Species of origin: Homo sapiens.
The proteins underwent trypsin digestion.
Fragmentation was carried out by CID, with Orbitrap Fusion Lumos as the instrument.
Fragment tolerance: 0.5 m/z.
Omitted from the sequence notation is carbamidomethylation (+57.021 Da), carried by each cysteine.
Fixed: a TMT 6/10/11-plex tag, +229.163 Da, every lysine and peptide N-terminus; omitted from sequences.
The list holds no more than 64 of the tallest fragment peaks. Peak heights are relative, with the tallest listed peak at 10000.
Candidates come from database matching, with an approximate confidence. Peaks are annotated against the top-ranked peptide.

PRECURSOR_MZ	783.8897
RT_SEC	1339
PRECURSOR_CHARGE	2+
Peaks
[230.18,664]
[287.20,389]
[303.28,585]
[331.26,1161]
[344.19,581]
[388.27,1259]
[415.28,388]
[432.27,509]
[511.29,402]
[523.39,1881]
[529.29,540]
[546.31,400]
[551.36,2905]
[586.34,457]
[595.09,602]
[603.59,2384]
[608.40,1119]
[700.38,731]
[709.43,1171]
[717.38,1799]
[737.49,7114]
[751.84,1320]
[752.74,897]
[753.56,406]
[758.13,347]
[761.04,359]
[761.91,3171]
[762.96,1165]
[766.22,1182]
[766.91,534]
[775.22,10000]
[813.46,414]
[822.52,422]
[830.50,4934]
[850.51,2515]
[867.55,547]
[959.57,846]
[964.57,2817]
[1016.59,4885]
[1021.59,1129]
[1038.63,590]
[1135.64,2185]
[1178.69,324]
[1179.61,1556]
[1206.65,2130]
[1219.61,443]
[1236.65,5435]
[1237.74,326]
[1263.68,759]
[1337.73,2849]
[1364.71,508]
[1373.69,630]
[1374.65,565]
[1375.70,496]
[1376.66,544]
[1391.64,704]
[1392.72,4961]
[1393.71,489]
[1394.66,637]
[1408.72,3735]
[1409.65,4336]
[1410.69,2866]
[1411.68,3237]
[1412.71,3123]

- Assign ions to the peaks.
  y2-NH3 287.20 | a1 303.28 | b1 331.26 | y3-NH3 344.19 | b2 388.27 | y4-NH3 415.28 | y4 432.27 | a3 523.39 | y5-NH3 529.29 | y5 546.31 | b3 551.36 | y6-NH3 586.34 | b4 608.40 | y7-NH3 700.38 | a5 709.43 | y7 717.38 | b5 737.49 | parent-H2O++ 775.22 | y8-NH3 813.46 | a6 822.52 | y8 830.50 | b6 850.51 | y9 959.57 | b7 964.57 | y10 1016.59 | b8 1021.59 | b9 1135.64 | a10 1178.69 | y11 1179.61 | b10 1206.65 | y12-NH3 1219.61 | y12 1236.65 | y12 isotope 1237.74 | b11 1263.68 | a12 1364.71 | b12 1392.72 | b12 isotope 1393.71

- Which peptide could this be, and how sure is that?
  TGYGELNGNAGER (0.99)

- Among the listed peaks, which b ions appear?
  b1, b2, b3, b4, b5, b6, b7, b8, b9, b10, b11 and b12.

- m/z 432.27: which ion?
  The ion y4 gives the peak at m/z 432.27; it corresponds to the last 4 residues (AGER), charge 1+.